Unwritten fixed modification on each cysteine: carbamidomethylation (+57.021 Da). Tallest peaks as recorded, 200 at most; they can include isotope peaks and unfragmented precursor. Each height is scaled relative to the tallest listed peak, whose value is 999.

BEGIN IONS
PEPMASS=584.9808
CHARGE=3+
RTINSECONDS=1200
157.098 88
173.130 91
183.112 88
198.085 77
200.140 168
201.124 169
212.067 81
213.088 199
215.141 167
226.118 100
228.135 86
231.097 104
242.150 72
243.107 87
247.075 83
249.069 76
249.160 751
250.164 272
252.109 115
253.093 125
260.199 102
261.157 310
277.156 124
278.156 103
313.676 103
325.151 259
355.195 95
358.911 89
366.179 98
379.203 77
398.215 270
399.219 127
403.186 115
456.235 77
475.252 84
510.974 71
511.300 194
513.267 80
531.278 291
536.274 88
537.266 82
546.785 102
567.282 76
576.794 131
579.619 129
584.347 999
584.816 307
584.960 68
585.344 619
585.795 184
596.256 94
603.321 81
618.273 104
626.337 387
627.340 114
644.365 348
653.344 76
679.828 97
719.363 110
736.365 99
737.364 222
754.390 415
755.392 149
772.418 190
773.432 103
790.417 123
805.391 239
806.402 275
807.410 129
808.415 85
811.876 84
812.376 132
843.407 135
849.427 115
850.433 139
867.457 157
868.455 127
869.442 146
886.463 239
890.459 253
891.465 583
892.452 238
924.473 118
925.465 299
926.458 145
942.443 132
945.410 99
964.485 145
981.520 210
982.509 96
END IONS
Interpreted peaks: {"261.157": "y2", "313.676": "b6-18^2", "366.179": "internal DIH", "398.215": "y3", "399.219": "y3 iso1", "403.186": "internal TEAT", "511.300": "y4", "513.267": "b5-18", "531.278": "b5", "546.785": "y9-17^2", "603.321": "y10-17^2", "626.337": "y5", "627.340": "y5 iso1", "644.365": "b6", "653.344": "y11-18^2", "736.365": "y6-18", "737.364": "y6-17", "754.390": "y6", "755.392": "y6 iso1", "772.418": "b7", "850.433": "y7-17", "869.442": "b8-17", "886.463": "b8", "964.485": "y8-17", "981.520": "y8", "982.509": "b9-17"}
Match: KTEATLQNLQDIHNK
Est. probability: 0.99
Alternative assignments: -
Calculated monoisotopic mass: 1751.9166 Da | Error: +2.3 ppm | Matched intensity: 31% | Neutral mass: 1751.921 Da

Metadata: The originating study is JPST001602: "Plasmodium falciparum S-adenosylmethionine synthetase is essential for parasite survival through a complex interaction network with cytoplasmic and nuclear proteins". The sample: organism: Plasmodium falciparum; strain: NF54; extract: streptavidin pull-down of biotinylated proteins; method: nanoLC-MS/MS Orbitrap Exploris 480 DDA positive mode. The protein sample was treated with trypsin for digestion. Fragmentation used: HCD.